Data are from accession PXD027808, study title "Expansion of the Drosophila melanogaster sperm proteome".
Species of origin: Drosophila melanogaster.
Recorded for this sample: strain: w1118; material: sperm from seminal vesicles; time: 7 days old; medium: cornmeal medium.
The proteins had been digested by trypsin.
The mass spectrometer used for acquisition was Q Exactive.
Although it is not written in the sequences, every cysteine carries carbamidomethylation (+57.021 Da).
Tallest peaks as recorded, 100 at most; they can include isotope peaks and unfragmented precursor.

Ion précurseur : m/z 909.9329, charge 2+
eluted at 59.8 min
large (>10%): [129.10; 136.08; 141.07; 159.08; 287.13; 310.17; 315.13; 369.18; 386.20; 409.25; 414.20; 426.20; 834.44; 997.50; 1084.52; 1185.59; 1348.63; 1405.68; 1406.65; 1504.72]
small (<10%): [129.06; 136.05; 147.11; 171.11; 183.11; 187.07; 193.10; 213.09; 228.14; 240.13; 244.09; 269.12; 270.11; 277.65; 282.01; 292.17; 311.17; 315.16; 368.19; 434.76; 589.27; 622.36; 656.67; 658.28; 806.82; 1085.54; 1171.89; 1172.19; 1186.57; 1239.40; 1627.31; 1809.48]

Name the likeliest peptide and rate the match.
- GAN[+0.9840]AVGYTSYPDNVVYK	almost certain, 98%

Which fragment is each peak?
b2+ = 129.06; y1-H2O+ = 129.10; Y immonium = 136.08; y1+ = 147.11; internal-AN[+0.9840]-CO = 159.08; internal-AV = 171.11; internal-AN[+0.9840] = 187.07; internal-PD = 213.09; internal-AVG = 228.14; b3+ = 244.09; a4+ = 287.13; y2-H2O+ = 292.17; y2+ = 310.17; b4+ = 315.13; a5+ = 386.20; y3+ = 409.25; b5+ = 414.20; internal-PDNV = 426.20; y5+ = 622.36; y7+ = 834.44; y8+ = 997.50; y9+ = 1084.52; y10+ = 1185.59; y11+ = 1348.63; y12+ = 1405.68; y13+ = 1504.72

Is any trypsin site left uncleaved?
No.

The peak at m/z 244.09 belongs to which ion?
The ion b3+ gives the peak at m/z 244.09; it corresponds to the first 3 residues (GAN), charge 1+.